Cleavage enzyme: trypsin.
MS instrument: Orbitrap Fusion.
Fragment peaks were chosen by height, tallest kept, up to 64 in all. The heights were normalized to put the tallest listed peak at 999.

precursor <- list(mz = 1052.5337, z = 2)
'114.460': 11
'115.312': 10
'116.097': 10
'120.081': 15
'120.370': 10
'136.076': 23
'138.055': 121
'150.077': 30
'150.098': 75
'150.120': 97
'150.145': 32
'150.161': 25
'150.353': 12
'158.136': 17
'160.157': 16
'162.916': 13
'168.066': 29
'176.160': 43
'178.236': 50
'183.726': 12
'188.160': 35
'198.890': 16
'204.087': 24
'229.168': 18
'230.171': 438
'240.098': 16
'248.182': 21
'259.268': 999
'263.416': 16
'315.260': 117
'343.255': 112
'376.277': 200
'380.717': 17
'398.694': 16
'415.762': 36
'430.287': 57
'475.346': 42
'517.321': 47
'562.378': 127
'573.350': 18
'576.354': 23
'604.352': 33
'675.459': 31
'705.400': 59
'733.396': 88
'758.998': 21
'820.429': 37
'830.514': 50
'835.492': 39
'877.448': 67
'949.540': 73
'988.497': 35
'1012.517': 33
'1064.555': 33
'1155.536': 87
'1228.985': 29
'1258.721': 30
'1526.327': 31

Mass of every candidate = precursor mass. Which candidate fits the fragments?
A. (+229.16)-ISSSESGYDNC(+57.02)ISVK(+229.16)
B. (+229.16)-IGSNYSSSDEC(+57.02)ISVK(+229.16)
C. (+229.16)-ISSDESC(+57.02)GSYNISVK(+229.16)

Candidate A: (+229.16)-ISSSESGYDNC(+57.02)ISVK(+229.16).

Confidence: very high, 99%
Peak assignments:
  376.277 y1
  475.346 y2
  562.378 y3
  675.459 y4
  835.492 y5
  949.540 y6
  1064.555 y7
  343.255 b1
  430.287 b2
  517.321 b3
  604.352 b4
  733.396 b5
  820.429 b6
  877.448 b7
  1155.536 b9
  315.260 a1
  576.354 a4
  705.400 a5
  136.076 Imm-Y
  230.171 tag ion